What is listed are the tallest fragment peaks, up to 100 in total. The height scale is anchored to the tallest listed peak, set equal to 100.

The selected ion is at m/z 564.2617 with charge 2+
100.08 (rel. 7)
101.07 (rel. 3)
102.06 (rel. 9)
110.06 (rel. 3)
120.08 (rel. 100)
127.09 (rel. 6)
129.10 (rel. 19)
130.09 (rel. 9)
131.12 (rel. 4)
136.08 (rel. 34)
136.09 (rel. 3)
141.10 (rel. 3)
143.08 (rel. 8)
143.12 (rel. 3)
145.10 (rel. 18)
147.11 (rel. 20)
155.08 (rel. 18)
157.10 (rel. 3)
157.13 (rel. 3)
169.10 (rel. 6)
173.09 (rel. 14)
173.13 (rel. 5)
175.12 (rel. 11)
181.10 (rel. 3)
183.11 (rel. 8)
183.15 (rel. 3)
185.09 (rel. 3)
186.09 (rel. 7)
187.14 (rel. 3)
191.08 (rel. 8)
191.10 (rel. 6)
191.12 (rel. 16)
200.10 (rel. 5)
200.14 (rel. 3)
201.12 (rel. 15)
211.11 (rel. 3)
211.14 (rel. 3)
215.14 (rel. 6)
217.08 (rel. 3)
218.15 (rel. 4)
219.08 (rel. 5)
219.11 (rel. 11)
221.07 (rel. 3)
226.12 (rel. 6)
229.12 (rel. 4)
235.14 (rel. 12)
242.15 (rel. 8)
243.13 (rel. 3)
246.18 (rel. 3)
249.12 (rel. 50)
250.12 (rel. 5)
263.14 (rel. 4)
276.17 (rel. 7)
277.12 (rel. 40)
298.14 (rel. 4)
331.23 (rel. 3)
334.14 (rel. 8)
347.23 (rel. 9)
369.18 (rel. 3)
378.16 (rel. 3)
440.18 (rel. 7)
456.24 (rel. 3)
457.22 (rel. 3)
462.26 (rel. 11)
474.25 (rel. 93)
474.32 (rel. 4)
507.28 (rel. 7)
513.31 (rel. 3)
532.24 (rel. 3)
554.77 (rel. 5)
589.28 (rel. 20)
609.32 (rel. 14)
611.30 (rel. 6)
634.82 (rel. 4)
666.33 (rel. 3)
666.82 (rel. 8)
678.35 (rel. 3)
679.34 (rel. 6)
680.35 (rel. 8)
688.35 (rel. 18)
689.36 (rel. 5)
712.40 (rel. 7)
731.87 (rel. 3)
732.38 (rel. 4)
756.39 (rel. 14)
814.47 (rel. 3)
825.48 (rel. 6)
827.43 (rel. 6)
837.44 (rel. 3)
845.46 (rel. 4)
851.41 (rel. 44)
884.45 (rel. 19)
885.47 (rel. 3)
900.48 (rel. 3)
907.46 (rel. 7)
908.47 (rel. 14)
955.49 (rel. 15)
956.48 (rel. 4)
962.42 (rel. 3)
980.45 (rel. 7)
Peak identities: y_1 +R at 175.12 | y_4 +PAM at 474.25 | y_5 +D at 589.28 | y_6 +V at 688.35 | y_7 +Y at 851.41 | y_8 +E at 980.45 | b_2 +FE at 277.12 | b_3 +Y at 440.18 | y_4-NH3 at 457.22 | y_4-NH3²⁺ at 229.12 | a_2 at 249.12 | internal-PA-CO at 141.10 | internal-PA at 169.10 | internal-YV-CO at 235.14 | internal-YV at 263.14 | internal-YVD at 378.16 | imm(E) at 102.06 | imm(F) at 120.08 | imm(Y) at 136.08
First choice: FEYVDPAMR (0.99)
Molecular formula: C51H74N12O15S
Mass error: -2.6 ppm
Intensity explained: 47%
Bonds covered: 6 of 8
Protein match: DUF7906 domain-containing protein (AXG93_745s1040, A0A176VSH4)
Organism: Marchantia polymorpha
Order not shown by the fragments: P6-M8

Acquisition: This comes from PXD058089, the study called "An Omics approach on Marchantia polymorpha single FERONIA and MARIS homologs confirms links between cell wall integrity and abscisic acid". Biological source: Marchantia polymorpha. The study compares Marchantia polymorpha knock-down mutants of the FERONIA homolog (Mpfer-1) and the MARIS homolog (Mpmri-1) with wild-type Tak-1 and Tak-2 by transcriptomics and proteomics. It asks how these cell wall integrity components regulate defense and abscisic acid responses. Sample conditions: run type: fraction series; material: thallus with rhizoids; pooled conditions: Tak-1, Tak-2, Mpfer-1, Mpmri-1; extract: strong cation exchange fractionation; fraction: SCX fraction 5. Cleaved with trypsin. The spectra come from Q Exactive Plus, and fragmentation was by HCD.